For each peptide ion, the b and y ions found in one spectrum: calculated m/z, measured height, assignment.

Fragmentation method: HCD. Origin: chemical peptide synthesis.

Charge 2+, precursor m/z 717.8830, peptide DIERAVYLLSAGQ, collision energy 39
147.076  999 (y1)
847.431  597 (b7)
960.515  562 (b8)
204.098  552 (y2)
684.367  284 (b6)
1073.599  172 (b9)
358.161  147 (b3)
229.118  124 (b2)
275.135  107 (y3)
514.262  103 (b4)
585.299  93 (b5)
1160.631  89 (b10)
362.167  61 (y4)
1288.690  44 (b12)
1231.668  42 (b11)
424.219  41 (b7++)
480.761  35 (b8++)

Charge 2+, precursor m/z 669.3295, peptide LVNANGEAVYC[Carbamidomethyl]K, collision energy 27
1125.499  999 (y10)
213.160  677 (b2)
470.207  632 (y3)
940.419  595 (y8)
826.376  481 (y7)
327.203  418 (b3)
1011.456  352 (y9)
307.143  323 (y2)
640.312  284 (y5)
569.275  179 (y4)
563.253  161 (y10++)
398.240  159 (b4)
769.355  122 (y6)
147.113  98 (y1)
612.788  64 (y11++)
512.283  50 (b5)
1224.568  42 (y11)
868.452  31 (b9)
470.713  17 (y8++)
698.347  17 (b7)
506.232  15 (y9++)
1031.516  10 (b10)
1191.546  6 (b11)

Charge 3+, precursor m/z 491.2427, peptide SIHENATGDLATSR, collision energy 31
434.236  999 (y4)
363.199  531 (y3)
925.401  456 (b9)
719.368  417 (y7)
547.320  310 (y5)
652.305  305 (b6)
581.268  141 (b5)
662.347  141 (y6)
175.119  97 (y1)
338.182  96 (b3)
201.123  91 (b2)
467.225  82 (b4)
262.151  67 (y2)
377.180  52 (b7++)
753.353  50 (b7)
463.204  46 (b9++)
274.164  38 (y5++)
820.416  38 (y8)
1038.485  33 (b10)
810.374  19 (b8)
326.656  15 (b6++)

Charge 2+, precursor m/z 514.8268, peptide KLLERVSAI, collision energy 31
787.467  999 (y7)
900.551  734 (y8)
674.383  207 (y6)
242.186  62 (b2)
449.279  60 (b8++)
545.341  58 (y5)
132.102  57 (y1)
897.552  51 (b8)
203.139  38 (y2)
413.761  32 (b7++)
826.515  23 (b7)
355.270  19 (b3)
739.482  15 (b6)
640.414  14 (b5)
290.171  9 (y3)
370.245  7 (b6++)
320.711  7 (b5++)
484.313  7 (b4)

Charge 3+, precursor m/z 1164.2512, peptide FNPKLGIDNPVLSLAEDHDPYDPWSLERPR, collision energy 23
708.357  999 (y11++)
520.785  869 (y8++)
1446.202  728 (y25++)
1040.564  655 (y8)
834.400  503 (y13++)
1502.744  435 (y26++)
1226.095  336 (b22++)
600.350  312 (b5)
1361.149  271 (y23++)
1303.635  259 (y22++)
1155.591  253 (y9)
1415.707  176 (y11)
1417.691  173 (y24++)
262.119  151 (b2)
1615.318  132 (y28++)
1246.614  124 (y21++)
1038.523  103 (b19++)
487.266  79 (b4)
885.483  78 (b8)
765.870  77 (y12++)
657.372  76 (b6)
175.119  67 (y1)

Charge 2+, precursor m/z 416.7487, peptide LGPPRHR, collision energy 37
175.119  999 (y1)
360.207  281 (y6++)
521.319  170 (b5)
331.696  160 (y5++)
312.178  136 (y2)
658.378  114 (b6)
171.113  100 (b2)
565.332  83 (y4)

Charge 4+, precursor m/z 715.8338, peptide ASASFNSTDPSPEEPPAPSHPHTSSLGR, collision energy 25
720.871  999 (y14++)
480.916  656 (y14+++)
599.296  479 (y17+++)
672.344  276 (y13++)
898.440  158 (y17++)
1065.448  97 (b11)
881.364  90 (b9)
588.299  83 (y11++)
660.657  74 (y19+++)
785.392  65 (y15++)
448.565  46 (y13+++)
427.728  45 (y8++)
1420.586  38 (b14)
990.482  33 (y19++)
854.448  31 (y8)
849.913  30 (y16++)
623.818  26 (y12++)
317.146  23 (b4)
578.257  22 (b6)
699.000  21 (y20+++)
665.289  20 (b7)
628.306  19 (y18+++)
159.076  19 (b2)
1291.544  18 (b13)
464.214  17 (b5)
175.119  17 (y1)
799.707  14 (y23+++)
941.956  12 (y18++)
620.336  12 (y6)
230.114  9 (b3)
416.214  7 (y12+++)
379.201  7 (y7++)

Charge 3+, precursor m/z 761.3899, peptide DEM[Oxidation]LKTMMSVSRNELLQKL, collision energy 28
1011.987  999 (b17++)
260.197  982 (y2)
891.415  887 (b15++)
947.957  874 (b16++)
392.112  677 (b3)
834.873  665 (b14++)
825.439  609 (y14++)
889.487  406 (y15++)
946.029  284 (y16++)
245.077  257 (b2)
505.196  177 (b4)
388.255  162 (y3)
774.915  144 (y13++)
643.875  119 (y11++)
1019.547  108 (y17++)
132.102  99 (y1)
709.395  89 (y12++)
865.379  82 (b7)
1076.034  82 (b18++)
501.340  64 (y4)

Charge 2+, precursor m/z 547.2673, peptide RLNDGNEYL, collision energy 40
799.369  999 (b7)
670.327  616 (b6)
499.262  600 (b4)
132.102  251 (y1)
556.284  234 (b5)
295.165  142 (y2)
384.235  101 (b3)
400.188  78 (b7++)
962.433  77 (b8)
270.192  64 (b2)
250.135  16 (b4++)